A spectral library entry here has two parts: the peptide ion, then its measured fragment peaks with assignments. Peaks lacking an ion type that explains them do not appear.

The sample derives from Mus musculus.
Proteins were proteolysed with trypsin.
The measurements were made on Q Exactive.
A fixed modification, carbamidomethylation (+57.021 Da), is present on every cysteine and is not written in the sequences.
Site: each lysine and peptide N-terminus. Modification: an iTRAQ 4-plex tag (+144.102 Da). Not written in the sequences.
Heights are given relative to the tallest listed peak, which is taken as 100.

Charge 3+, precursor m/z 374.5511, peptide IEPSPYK
#1 (102.055,3) <immonium E>
#2 (136.076,7) <immonium Y>
#3 (145.108,35) <cleaved tag>
#4 (230.198,11) <a1>
#5 (258.193,23) <b1>
#6 (276.169,7) <y3²⁺>
#7 (291.215,100) <y1>
#8 (359.242,8) <a2>
#9 (387.236,48) <b2>
#10 (454.278,78) <y2>
#11 (484.289,8) <b3>
#12 (543.327,3) <a4>
#13 (551.332,20) <y3>
#14 (553.310,11) <b4-H2O>
#15 (571.321,8) <b4>
Est. probability: 99%

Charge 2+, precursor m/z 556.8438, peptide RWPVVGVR
#1 (145.108,14) <cleaved tag>
#2 (158.093,22) <y1-NH3>
#3 (175.119,100) <y1>
#4 (257.161,17) <y2-NH3>
#5 (274.187,6) <y2>
#6 (420.254,7) <b6²⁺>
#7 (548.332,32) <p-NH3²⁺>
#8 (626.399,25) <y6>
#9 (812.479,30) <y7>
#10 (839.500,13) <b6>
Est. probability: 98%

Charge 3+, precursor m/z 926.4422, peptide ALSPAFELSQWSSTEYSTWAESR
#1 (102.055,14) <immonium E>
#2 (120.081,41) <immonium F>
#3 (136.076,12) <immonium Y>
#4 (145.109,12) <cleaved tag>
#5 (158.092,13) <y1-NH3>
#6 (159.092,100) <immonium W>
#7 (169.097,6) <PA internal>
#8 (175.119,46) <y1>
#9 (216.098,14) <SQ internal>
#10 (216.146,15) <b1>
#11 (244.140,6) <y2-H2O>
#12 (245.124,9) <y2-NH3>
#13 (262.151,49) <y2>
#14 (274.120,7) <WS internal>
#15 (277.119,13) <FE internal>
#16 (329.230,18) <b2>
#17 (388.269,9) <a3>
#18 (391.196,7) <y3>
#19 (398.252,42) <b3-H2O>
#20 (416.262,58) <b3>
#21 (445.207,14) <y4-NH3>
#22 (462.230,25) <y4>
#23 (558.293,7) <PAFEL internal>
#24 (584.353,89) <b5>
#25 (648.307,18) <y5>
#26 (703.425,16) <a6>
#27 (731.421,44) <b6>
#28 (749.357,19) <y6>
#29 (832.471,8) <a7>
#30 (836.392,24) <y7>
#31 (860.463,93) <b7>
#32 (973.549,22) <b8>
#33 (999.452,41) <y8>
#34 (1042.576,11) <b9-H2O>
#35 (1060.584,7) <b9>
#36 (1110.488,7) <y9-H2O>
#37 (1128.496,20) <y9>
#38 (1188.643,9) <b10>
#39 (1229.542,16) <y10>
#40 (1316.577,20) <y11>
#41 (1403.610,27) <y12>
Est. probability: 99%

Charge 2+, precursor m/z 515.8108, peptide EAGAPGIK
#1 (145.108,39) <cleaved tag>
#2 (200.103,5) <AGA internal>
#3 (246.157,12) <a1>
#4 (274.152,16) <b1>
#5 (291.215,100) <y1>
#6 (345.189,6) <b2>
#7 (402.211,29) <b3>
#8 (404.299,11) <y2>
#9 (445.253,12) <a4>
#10 (461.321,12) <y3>
#11 (473.248,24) <b4>
#12 (558.374,75) <y4>
#13 (627.323,4) <b6>
#14 (629.411,5) <y5>
#15 (686.433,5) <y6>
#16 (757.471,9) <y7>
Est. probability: 99%